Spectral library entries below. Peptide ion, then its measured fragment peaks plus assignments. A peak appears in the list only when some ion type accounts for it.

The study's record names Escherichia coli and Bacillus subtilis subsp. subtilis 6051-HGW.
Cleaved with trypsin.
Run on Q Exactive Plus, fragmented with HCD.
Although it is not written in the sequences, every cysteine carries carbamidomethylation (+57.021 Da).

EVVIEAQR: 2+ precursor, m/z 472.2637
[
72.08; 95 Imm-V
86.10; 77 Imm-L/I
201.12; 80 a2
229.12; 31 b2
374.21; 57 y3
503.25; 100 y4
616.34; 64 y5
715.40; 26 y6
]
ID confidence: 98%

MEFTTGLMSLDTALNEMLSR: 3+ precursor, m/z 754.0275
[
175.12; 17 y1
233.09; 13 a2
261.09; 50 b2
262.15; 27 y2
288.12; 100 internal DTA
316.15; 10 internal SLD
373.21; 13 internal TTGL
375.23; 13 y3
401.20; 37 internal LDTA
506.27; 19 y4
635.31; 12 y5
749.36; 86 y6
762.35; 18 b7-18
780.36; 15 b7
862.44; 97 y7
933.48; 32 y8
1034.53; 30 y9
1149.56; 60 y10
]
ID confidence: 99%

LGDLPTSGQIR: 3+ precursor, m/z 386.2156
[
84.04; 3 Imm-Q-17
86.10; 100 Imm-L/I
171.11; 6 b2
175.12; 10 y1
271.17; 2 y2-17
286.14; 15 b3
288.20; 3 y2
370.70; 2 y7-18^2
380.21; 2 p-18^3
473.28; 8 y4
560.31; 21 y5
661.36; 2 y6
740.40; 10 y7-18
]
ID confidence: 99%